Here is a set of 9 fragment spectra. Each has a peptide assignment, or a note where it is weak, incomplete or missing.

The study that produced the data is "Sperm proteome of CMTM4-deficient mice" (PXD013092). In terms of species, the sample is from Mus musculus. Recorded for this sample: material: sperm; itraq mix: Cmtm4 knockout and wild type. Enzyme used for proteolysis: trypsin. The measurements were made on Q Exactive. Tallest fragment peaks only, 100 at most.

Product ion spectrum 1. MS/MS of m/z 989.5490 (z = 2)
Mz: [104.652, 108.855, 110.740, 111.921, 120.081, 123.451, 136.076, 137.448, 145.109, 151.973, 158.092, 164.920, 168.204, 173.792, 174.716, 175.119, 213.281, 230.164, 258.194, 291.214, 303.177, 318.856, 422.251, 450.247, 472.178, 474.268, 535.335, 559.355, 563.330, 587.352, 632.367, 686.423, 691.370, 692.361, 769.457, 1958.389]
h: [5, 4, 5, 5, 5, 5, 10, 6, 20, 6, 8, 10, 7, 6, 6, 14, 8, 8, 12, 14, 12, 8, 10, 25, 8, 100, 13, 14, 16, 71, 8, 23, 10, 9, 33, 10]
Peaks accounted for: nothing assigned
Candidate: unassigned

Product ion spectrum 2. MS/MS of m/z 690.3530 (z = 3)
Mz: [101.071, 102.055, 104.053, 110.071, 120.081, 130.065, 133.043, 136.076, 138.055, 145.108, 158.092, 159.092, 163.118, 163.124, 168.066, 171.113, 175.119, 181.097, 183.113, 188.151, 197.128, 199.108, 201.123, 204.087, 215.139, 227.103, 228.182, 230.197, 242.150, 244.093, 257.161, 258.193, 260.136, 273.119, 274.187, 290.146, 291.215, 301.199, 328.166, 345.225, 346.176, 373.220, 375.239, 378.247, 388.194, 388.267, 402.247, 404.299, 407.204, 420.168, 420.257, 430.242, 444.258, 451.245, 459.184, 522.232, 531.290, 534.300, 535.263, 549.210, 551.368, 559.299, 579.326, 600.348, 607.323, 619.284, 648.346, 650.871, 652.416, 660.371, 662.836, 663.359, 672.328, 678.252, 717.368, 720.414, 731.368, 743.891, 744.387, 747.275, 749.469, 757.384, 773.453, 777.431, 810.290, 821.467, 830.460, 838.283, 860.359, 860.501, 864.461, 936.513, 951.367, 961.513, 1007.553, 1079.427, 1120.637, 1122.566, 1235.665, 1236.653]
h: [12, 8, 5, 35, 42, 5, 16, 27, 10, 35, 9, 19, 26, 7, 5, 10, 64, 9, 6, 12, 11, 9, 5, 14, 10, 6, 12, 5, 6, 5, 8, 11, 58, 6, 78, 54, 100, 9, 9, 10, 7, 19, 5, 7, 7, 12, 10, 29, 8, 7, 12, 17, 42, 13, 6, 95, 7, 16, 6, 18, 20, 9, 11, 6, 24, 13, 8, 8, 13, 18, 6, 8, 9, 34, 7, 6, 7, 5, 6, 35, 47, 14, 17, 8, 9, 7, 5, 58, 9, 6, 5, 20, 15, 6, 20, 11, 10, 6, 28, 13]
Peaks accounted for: nothing assigned
Candidate: unknown

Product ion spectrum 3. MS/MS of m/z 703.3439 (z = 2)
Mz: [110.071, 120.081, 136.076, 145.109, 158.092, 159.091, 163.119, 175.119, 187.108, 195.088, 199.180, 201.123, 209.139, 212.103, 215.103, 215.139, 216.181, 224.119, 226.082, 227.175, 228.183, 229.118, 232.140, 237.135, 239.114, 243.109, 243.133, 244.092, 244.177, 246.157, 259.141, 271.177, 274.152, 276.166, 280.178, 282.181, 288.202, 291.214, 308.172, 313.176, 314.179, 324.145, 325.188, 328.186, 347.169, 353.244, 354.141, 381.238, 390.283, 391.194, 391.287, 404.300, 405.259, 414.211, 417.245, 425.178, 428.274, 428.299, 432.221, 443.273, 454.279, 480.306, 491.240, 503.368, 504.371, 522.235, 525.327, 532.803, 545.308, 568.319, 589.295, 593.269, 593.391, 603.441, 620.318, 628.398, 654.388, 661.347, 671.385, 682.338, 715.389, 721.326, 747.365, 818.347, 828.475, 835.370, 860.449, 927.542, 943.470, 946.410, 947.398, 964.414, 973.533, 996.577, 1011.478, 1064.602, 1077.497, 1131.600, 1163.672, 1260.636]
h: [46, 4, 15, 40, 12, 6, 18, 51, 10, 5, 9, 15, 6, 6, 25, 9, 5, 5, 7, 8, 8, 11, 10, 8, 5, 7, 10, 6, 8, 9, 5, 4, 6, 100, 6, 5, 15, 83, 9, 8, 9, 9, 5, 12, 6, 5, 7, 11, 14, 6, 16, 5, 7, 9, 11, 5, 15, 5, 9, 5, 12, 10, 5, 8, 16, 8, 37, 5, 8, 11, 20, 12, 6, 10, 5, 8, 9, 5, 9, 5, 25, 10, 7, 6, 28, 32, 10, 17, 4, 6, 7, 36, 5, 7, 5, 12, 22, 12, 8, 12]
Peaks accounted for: nothing assigned
Candidate: not identified

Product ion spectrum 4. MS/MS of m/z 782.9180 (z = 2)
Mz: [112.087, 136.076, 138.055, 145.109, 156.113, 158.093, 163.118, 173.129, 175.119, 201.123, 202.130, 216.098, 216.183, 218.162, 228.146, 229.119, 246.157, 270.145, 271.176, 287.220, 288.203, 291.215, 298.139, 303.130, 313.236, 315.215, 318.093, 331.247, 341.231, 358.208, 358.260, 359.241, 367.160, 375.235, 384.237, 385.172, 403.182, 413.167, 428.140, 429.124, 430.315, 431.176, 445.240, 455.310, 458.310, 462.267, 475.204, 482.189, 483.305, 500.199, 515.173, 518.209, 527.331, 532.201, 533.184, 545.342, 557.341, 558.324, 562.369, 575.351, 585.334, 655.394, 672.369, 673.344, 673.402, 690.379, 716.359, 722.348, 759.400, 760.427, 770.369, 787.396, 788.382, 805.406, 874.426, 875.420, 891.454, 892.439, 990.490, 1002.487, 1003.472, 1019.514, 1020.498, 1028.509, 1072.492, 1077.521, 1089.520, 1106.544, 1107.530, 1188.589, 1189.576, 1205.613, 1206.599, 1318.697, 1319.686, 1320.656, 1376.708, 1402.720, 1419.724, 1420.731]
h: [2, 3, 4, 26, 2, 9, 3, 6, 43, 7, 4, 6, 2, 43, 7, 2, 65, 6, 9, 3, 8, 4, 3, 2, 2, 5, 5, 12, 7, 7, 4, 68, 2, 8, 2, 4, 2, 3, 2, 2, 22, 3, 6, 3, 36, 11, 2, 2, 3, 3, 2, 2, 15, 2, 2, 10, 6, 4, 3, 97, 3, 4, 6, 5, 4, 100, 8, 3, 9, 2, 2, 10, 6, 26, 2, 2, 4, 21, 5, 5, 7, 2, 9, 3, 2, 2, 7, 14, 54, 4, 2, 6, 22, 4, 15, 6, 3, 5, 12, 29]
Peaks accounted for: 175.12 -> y1, 246.16 -> b1, 359.24 -> b2, 557.34 -> b4, 672.37 -> b5, 1319.69 -> b12, 158.09 -> y1-NH3, 228.15 -> y2-H2O, 1189.58 -> y12-NH3, 341.23 -> b2-H2O, 218.16 -> a1, 331.25 -> a2, 385.17 -> int. PTDA, 112.09 -> immonium R-NH3, 145.11 -> whole tag
Candidate: (itraq4)-TLPTDAFAGTSLAR (confidence 0.25)

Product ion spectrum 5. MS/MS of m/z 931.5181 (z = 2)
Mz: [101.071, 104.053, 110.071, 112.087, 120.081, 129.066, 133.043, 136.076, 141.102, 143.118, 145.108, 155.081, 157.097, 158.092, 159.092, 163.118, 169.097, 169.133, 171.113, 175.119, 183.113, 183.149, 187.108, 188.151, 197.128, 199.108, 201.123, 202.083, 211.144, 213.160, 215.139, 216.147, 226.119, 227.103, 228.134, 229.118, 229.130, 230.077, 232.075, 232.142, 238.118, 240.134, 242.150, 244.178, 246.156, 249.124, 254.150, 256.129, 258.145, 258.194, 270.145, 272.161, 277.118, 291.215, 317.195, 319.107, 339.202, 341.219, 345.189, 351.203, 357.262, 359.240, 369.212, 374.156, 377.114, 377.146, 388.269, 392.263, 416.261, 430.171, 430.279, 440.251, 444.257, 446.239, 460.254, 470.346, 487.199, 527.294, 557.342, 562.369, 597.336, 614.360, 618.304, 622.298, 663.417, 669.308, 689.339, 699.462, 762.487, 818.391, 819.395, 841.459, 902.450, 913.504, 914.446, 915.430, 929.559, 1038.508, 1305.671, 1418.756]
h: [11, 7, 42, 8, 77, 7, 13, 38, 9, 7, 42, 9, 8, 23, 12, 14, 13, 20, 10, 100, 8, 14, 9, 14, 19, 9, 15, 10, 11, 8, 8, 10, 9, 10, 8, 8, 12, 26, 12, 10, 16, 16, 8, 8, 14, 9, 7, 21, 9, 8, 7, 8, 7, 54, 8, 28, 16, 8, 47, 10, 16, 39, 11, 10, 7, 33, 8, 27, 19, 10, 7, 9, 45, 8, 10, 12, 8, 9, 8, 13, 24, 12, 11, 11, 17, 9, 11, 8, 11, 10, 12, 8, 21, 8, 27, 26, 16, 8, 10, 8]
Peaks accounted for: nothing assigned
Candidate: not identified

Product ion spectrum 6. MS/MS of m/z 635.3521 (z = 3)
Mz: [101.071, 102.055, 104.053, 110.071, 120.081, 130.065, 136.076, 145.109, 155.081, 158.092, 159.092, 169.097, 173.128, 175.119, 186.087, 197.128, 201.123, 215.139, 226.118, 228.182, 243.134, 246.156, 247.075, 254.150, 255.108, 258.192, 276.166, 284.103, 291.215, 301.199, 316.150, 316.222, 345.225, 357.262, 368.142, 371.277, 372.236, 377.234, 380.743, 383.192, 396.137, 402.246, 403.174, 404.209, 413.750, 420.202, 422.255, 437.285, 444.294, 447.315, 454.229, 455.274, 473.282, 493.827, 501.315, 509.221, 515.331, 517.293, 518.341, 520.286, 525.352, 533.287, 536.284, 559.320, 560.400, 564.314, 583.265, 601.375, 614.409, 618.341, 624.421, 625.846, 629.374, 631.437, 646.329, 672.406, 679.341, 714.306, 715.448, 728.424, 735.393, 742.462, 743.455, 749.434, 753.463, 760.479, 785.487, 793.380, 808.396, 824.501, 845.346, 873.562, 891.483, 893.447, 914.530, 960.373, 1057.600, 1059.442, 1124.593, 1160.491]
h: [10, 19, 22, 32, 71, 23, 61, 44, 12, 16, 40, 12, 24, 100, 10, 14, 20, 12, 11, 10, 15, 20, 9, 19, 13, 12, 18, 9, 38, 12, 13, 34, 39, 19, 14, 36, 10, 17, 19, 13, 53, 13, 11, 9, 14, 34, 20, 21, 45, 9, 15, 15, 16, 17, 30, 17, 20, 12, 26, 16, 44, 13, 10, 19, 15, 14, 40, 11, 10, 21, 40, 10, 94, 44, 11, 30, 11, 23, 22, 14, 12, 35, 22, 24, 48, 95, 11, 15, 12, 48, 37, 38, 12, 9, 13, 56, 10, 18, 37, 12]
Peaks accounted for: nothing assigned
Candidate: no reliable match

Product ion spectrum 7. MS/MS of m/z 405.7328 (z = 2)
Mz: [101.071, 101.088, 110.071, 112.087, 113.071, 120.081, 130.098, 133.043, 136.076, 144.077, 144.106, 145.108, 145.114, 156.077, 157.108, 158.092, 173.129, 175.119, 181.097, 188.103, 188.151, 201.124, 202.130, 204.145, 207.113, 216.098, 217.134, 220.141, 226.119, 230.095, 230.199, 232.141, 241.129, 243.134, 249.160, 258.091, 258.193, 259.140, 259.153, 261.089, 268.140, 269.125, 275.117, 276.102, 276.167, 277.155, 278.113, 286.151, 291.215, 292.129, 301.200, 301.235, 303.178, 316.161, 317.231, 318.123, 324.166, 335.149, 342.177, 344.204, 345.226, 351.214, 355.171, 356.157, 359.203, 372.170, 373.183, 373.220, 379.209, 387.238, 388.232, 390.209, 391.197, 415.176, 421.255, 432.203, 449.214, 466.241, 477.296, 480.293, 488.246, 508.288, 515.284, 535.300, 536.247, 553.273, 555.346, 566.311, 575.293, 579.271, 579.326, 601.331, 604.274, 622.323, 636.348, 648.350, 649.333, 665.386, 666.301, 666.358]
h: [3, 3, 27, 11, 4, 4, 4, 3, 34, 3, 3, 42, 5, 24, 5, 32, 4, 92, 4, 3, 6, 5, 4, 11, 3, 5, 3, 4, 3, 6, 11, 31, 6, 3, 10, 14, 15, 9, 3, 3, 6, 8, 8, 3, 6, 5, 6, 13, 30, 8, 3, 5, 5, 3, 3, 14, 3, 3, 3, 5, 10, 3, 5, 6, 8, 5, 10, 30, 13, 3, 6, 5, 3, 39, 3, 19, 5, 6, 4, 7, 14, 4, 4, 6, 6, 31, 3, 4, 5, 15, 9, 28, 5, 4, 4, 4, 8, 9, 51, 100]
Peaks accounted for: nothing assigned
Candidate: no peptide assigned

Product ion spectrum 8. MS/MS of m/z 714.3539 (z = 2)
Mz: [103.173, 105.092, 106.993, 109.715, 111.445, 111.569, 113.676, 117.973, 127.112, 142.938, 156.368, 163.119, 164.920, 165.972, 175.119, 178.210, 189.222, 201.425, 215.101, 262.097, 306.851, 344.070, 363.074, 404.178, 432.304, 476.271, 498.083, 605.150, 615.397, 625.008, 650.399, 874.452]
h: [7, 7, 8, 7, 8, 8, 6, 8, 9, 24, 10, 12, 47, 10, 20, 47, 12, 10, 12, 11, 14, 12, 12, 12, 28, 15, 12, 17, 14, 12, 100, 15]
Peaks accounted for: nothing assigned
Candidate: no reliable match

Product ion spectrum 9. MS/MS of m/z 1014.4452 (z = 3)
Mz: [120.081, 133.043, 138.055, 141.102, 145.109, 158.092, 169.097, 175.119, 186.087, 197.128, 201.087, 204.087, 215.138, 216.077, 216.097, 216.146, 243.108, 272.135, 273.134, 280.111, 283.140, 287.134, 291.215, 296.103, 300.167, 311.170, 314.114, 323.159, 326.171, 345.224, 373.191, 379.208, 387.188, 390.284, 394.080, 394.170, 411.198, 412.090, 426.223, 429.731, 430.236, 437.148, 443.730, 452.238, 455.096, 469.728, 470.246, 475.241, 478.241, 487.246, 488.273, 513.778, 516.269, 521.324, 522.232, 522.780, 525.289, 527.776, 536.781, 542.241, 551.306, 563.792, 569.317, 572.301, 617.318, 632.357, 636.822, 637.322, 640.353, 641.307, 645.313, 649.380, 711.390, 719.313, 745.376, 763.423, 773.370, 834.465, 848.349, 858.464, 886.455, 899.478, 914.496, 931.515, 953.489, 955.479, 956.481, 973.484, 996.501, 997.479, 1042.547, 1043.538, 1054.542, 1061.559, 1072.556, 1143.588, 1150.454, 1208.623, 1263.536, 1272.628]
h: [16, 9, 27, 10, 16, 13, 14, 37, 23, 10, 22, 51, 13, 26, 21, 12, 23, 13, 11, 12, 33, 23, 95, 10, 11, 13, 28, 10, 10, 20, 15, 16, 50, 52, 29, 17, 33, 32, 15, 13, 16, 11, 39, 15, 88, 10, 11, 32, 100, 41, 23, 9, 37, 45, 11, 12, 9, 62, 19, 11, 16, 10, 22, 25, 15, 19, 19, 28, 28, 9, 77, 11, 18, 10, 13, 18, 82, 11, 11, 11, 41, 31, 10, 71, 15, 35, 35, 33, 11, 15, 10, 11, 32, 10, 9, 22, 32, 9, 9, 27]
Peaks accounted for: nothing assigned
Candidate: unidentified